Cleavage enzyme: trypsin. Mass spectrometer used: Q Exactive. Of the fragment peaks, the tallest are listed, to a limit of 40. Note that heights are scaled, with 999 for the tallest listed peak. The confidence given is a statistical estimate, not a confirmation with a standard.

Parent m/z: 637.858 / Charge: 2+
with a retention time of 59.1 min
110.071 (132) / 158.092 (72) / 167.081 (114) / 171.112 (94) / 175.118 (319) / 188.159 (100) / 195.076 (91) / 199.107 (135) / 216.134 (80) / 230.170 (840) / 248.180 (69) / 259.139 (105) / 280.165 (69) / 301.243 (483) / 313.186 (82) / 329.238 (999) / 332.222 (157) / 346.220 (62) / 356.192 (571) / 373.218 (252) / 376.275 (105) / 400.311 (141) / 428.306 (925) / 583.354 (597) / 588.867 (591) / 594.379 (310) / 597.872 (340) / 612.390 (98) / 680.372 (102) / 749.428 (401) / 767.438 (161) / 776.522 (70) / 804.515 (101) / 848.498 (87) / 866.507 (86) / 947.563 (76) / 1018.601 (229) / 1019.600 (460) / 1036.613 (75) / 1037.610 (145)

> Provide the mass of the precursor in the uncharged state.
1273.701 Da, i.e. (m/z − 1.00728) × 2.

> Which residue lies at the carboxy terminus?
R = arginine.

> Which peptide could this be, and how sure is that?
[TMT6plex]-VVPS[Phospho]PLPTR
Probability: 99%
Also possible: nothing close

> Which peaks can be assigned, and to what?
* 175.118 = y1 +R
* 373.218 = y3 +PT
* 583.354 = y5 +PL
* 329.238 = b1 +[TMT6plex]-V
* 428.306 = b2 +V
* 158.092 = y1-17
* 259.139 = y2-17
* 356.192 = y3-17
* 749.428 = y7-98
* 848.498 = y8-98
* 594.379 = b4-98
* 804.515 = b6-98
* 301.243 = a1
* 400.311 = a2
* 588.867 = p-98(2+)
* 171.112 = int. PT-28
* 199.107 = int. PT
* 230.170 = cleaved tag